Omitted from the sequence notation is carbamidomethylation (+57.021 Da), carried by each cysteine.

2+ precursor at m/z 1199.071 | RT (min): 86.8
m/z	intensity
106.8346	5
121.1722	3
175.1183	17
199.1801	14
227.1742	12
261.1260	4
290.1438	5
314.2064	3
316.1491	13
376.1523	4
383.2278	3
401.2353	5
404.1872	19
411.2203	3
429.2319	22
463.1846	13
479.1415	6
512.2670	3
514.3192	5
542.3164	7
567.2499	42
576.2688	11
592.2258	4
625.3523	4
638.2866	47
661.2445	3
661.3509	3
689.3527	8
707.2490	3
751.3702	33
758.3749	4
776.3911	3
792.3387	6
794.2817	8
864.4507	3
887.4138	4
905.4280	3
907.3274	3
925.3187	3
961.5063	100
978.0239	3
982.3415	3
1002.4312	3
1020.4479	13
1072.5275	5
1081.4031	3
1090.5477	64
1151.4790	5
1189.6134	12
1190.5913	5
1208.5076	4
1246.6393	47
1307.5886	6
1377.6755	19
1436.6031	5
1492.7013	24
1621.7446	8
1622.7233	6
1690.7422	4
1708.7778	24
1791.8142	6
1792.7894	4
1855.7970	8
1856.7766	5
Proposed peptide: IISDLM(+15.99)SEDMGVEPILAYNDR
Conf.: almost certain, 99%
Modifications: oxidation on M6
Molecular formula: C102H165N25O37S2
Explained intensity: 86%
Backbone bonds with an ion: 19 of 20
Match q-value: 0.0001
Protein match: Uncharacterized protein (MARPO_0108s0018, A0A2R6WCU2)
Location: 101-121
Neutral mass: 2396.127 Da
Order taken from the database: none
Fragment annotation:
106.8346	5	?
121.1722	3	?
175.1183	17	y1
199.1801	14	a2
227.1742	12	b2
261.1260	4	internal-LM(+15.99)
290.1438	5	y2
314.2064	3	b3
316.1491	13	internal-ISD
376.1523	4	internal-DLM(+15.99)
383.2278	3	?
401.2353	5	a4
404.1872	19	y3
411.2203	3	b4-H2O
429.2319	22	b4
463.1846	13	internal-SDLM(+15.99)
479.1415	6	internal-M(+15.99)SED
512.2670	3	?
514.3192	5	a5
542.3164	7	b5
567.2499	42	y4
576.2688	11	?
592.2258	4	?
625.3523	4	b6-CH4SO
638.2866	47	y5
661.2445	3	?
661.3509	3	?
689.3527	8	b6
707.2490	3	?
751.3702	33	y6
758.3749	4	b7-H2O
776.3911	3	?
792.3387	6	?
794.2817	8	?
864.4507	3	y7
887.4138	4	b8-H2O
905.4280	3	b8
907.3274	3	?
925.3187	3	?
961.5063	100	y8
978.0239	3	?
982.3415	3	?
1002.4312	3	b9-H2O
1020.4479	13	b9
1072.5275	5	y9-H2O
1081.4031	3	?
1090.5477	64	y9
1151.4790	5	?
1189.6134	12	y10
1190.5913	5	?
1208.5076	4	b11
1246.6393	47	y11
1307.5886	6	b12
1377.6755	19	y12
1436.6031	5	?
1492.7013	24	y13
1621.7446	8	y14
1622.7233	6	?
1690.7422	4	?
1708.7778	24	y15
1791.8142	6	y16-CH4SO
1792.7894	4	?
1855.7970	8	y16
1856.7766	5	?

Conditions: The sample under study is from Marchantia polymorpha. Recorded for this sample: run type: fraction series; material: thallus with rhizoids; pooled conditions: Tak-1, Tak-2, Mpfer-1, Mpmri-1; extract: strong cation exchange fractionation; fraction: SCX fraction 5. Protease used: trypsin. Tandem mass spectra were obtained on Q Exactive Plus by means of HCD fragmentation.